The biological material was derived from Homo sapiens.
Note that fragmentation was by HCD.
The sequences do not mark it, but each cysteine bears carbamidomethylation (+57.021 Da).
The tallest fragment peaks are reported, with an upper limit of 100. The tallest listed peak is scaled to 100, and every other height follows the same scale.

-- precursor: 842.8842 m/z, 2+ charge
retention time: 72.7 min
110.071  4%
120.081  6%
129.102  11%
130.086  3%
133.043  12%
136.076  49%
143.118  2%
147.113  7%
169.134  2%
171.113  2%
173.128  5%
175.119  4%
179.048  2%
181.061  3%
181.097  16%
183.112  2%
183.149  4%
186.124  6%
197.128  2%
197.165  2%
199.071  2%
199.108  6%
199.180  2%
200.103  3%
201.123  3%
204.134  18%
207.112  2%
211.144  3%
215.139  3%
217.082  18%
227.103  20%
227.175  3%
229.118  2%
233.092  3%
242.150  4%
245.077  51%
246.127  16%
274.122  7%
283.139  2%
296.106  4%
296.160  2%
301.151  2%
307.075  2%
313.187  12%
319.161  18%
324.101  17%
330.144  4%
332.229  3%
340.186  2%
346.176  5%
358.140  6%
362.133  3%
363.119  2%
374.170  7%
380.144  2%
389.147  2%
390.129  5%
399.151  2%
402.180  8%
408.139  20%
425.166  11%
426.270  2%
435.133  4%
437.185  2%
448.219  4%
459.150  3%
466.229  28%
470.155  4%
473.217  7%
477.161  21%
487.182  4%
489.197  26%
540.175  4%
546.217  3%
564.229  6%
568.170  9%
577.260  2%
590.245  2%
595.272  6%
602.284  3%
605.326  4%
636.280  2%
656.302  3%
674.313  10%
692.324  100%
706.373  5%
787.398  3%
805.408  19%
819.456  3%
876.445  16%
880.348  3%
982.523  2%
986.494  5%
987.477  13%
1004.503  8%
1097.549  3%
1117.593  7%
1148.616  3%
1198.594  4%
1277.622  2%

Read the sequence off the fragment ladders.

Precursor at m/z 842.8842 and 2+, hence neutral mass 1683.754 Da.

y ladder, starting at 19.018 for water plus a proton, read from the C-terminus:
y1 147.113: +128.095 = K
y2 204.134: +57.021 = G
y3 319.161: +115.027 = D
y4 466.229: +147.068 = F
y5 595.272: +129.043 = E
y6 692.324: +97.052 = P
y7 805.408: +113.084 = L/I
y8 876.445: +71.037 = A
y9 1004.503: +128.058 = Q
y10 1117.593: +113.090 = L/I
y11 1277.622: +160.029 = C(+57.02)
Remaining mass between the last y ion and MH+: 407.14 = residues not identified by this step

b ladder from the N-terminus, baseline proton = 1.007:
b2 245.077: +244.070 = tentatively D + E, or M(+15.99) + P, order unknown
b3 408.139: +163.062 = Y
b4 568.170: +160.031 = C(+57.02)
b ion 880.348: +312.178 = residues not identified by this step

Putting the steps together: {244.070}YCLQALPEFDGK. This is not a full sequence. L = Leu or Ile.

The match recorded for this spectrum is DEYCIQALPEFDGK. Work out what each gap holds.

244.070: DE, 244.070 by calculation
Whole peptide: calculated 1683.745 Da, measured 1683.754.

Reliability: 99%
Fragment assignments: 147.113 = y1, 204.134 = y2, 319.161 = y3, 466.229 = y4, 595.272 = y5, 692.324 = y6, 805.408 = y7, 876.445 = y8, 1004.503 = y9, 1117.593 = y10, 1277.622 = y11, 245.077 = b2, 408.139 = b3, 568.170 = b4, 880.348 = b7, 129.102 = y1-H2O, 130.086 = y1-NH3, 186.124 = y2-H2O, 301.151 = y3-H2O, 448.219 = y4-H2O, 577.260 = y5-H2O, 674.313 = y6-H2O, 787.398 = y7-H2O, 986.494 = y9-H2O, 987.477 = y9-NH3, 390.129 = b3-H2O, 217.082 = a2, 380.144 = a3, 540.175 = a4, 183.149 = internal LP-CO, 199.108 = internal PE-CO, 200.103 = internal QA, 211.144 = internal LP, 227.103 = internal PE, 242.150 = internal IQ, 246.127 = internal CI-CO, 274.122 = internal CI, 296.106 = internal YC-CO, 313.187 = internal IQA, 324.101 = internal YC, 340.186 = internal LPE, 374.170 = internal PEF, 402.180 = internal CIQ, 426.270 = internal IQAL, 437.185 = internal YCI, 473.217 = internal CIQA, 489.197 = internal PEFD, 546.217 = internal PEFDG, 120.081 = Imm-F, 133.043 = Imm-C(cam), 136.076 = Imm-Y